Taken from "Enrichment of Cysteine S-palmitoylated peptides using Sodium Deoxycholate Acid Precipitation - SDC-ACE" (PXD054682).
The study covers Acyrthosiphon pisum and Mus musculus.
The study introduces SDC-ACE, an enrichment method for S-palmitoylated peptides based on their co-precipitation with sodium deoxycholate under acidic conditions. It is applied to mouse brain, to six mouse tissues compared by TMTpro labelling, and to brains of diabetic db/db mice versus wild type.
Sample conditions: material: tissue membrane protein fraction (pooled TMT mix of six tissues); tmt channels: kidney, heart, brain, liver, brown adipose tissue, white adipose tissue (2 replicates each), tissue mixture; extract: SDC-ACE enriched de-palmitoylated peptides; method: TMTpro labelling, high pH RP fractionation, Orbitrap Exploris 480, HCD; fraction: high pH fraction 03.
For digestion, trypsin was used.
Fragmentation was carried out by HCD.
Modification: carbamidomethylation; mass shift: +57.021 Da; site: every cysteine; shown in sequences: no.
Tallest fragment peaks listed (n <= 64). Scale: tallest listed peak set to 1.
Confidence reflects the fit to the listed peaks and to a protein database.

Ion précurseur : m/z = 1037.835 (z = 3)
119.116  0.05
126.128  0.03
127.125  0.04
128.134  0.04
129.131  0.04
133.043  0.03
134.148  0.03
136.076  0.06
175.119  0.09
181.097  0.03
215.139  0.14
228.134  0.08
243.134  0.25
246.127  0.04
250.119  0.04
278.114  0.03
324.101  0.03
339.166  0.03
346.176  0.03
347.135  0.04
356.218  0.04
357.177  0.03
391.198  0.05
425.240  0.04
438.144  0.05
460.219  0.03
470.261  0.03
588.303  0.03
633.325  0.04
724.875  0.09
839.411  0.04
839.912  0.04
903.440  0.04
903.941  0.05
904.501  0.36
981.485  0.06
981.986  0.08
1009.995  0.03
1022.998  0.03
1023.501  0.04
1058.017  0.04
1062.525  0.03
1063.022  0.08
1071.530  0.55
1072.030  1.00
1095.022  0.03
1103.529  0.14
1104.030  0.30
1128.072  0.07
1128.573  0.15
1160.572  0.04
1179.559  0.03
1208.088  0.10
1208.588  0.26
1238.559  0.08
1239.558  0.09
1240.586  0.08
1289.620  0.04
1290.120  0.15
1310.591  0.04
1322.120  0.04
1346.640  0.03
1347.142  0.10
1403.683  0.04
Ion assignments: y1 at 175.119, y9 at 904.501, y11 at 1179.559, y13++ at 724.875, y16++ at 839.411, y17++ at 903.440, y19++ at 981.485, y21++ at 1103.529, b2 at 243.134, b3 at 356.218, b4 at 470.261, b5 at 633.325, y21-CH4SO++ at 1071.530, y21-NH3++ at 1095.022, a2 at 215.139, int ELN-H2O at 339.166, int ELN at 357.177, int LNY at 391.198, int NYC at 438.144, imm C(cam) at 133.043, imm Y at 136.076, y16++ isotope at 839.912, y17++ isotope at 903.941, y19++ isotope at 981.986, y21-CH4SO++ isotope at 1072.030, y21++ isotope at 1104.030
Peptide candidates:
1. LELNYCIPM[Oxidation]GVQGGDRICDGVQFGAGIR (0.90)
Elemental formula: C132H211N39O42S3; Monoisotopic mass: 3110.4736 Da; Share of listed intensity explained: 62%; Backbone bonds with an ion: 12 of 27; Source protein: Sorting and assembly machinery component 50 homolog (Samm50, Q8BGH2); Residues: 440-467; Taxon: Mus musculus; Neutral mass: 3110.483 Da